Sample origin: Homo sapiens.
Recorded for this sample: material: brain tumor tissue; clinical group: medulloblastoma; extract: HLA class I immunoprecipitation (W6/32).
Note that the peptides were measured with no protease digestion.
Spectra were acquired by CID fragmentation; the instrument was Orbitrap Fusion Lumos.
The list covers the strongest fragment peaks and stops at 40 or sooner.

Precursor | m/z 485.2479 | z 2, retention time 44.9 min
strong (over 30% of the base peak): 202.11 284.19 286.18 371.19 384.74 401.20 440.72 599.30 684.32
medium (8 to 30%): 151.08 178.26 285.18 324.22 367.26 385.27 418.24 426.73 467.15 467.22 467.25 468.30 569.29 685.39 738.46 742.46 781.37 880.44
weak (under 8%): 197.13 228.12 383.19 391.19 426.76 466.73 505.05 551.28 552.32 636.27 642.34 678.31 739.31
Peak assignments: y3+ +PVA = 286.18 | y4+ +D = 401.20 | y6+ +PT = 599.30 | b3+ +LEQ = 371.19 | b5+ +PT = 569.29 | b6+ +D = 684.32 | b7+ +P = 781.37 | b8+ +V = 880.44 | y4-H2O+ = 383.19 | b5-H2O+ = 551.28
Plausible peptides:
#1 LEQPTDPVA | probable, 95%
PTMs: none
Chemical formula: C42H68N10O16
Error: -0.2 ppm
Bond coverage: 5 of 8
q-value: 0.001
Protein: Transforming acidic coiled-coil-containing protein 1 (TACC1, O75410)
Protein positions: 364-372
Observed mass: 968.481 Da
Order not fixed by the main ion series: L1-Q3, P4-T5